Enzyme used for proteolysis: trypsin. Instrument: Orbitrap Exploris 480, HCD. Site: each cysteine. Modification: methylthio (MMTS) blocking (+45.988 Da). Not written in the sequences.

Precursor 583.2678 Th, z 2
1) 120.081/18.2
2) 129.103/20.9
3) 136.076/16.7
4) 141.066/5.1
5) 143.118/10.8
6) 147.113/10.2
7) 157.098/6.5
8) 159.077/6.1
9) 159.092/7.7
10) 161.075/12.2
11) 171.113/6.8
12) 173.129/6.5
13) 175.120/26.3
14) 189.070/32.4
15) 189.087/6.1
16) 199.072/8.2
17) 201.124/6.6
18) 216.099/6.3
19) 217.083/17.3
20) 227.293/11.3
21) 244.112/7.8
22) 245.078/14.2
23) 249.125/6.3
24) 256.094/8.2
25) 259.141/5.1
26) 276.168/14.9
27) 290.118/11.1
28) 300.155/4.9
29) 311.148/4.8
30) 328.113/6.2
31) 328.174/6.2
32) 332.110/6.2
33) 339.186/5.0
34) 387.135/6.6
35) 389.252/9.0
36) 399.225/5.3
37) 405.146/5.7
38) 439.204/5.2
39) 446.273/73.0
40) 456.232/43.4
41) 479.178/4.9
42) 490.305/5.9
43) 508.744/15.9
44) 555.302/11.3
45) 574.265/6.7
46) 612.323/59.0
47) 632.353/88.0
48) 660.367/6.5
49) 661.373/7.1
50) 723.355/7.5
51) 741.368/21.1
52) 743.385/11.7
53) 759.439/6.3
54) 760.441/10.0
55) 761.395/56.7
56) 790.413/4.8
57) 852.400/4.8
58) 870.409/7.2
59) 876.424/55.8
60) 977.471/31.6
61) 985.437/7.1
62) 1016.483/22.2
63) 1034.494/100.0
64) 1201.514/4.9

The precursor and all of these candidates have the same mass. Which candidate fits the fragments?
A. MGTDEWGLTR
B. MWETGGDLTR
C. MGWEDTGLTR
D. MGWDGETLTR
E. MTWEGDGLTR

Candidate A. Series b and y, matched ions: 12 for A, 4 for B, 7 for C, 7 for D and 5 for E.

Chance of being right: 99%
Peak labels: 141.07 = int(GT-H2O), 143.12 = int(GL-CO), 159.08 = int(GT), 159.09 = Imm-W, 161.08 = a2, 171.11 = int(GL), 175.12 = y1, 189.07 = b2, 189.09 = int(TD-CO), 199.07 = int(TD-H2O), 217.08 = int(TD), 245.08 = int(DE), 259.14 = y2-NH3, 276.17 = y2, 290.12 = b3, 387.14 = b4-H2O, 389.25 = y3, 405.15 = b4, 446.27 = y4, 508.74 = y9-H2O 2+, 574.27 = p-H2O 2+, 632.35 = y5, 743.39 = y6-H2O, 761.40 = y6, 876.42 = y7, 977.47 = y8, 1016.48 = y9-H2O, 1034.49 = y9